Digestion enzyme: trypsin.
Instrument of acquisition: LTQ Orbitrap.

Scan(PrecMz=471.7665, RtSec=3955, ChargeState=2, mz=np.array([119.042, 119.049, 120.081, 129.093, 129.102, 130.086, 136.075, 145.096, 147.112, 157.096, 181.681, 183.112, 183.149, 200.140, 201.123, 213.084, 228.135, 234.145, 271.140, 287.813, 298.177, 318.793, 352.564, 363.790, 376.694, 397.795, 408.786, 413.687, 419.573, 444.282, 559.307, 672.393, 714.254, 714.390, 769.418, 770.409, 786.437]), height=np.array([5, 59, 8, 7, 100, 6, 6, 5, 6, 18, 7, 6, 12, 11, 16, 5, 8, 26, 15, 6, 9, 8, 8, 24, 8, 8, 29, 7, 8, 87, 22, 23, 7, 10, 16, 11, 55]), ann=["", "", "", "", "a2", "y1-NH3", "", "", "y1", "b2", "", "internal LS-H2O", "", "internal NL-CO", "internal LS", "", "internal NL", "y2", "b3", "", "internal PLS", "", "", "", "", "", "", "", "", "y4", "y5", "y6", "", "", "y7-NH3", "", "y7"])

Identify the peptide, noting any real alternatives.
1. GVNLDPLSK - near certain, 99%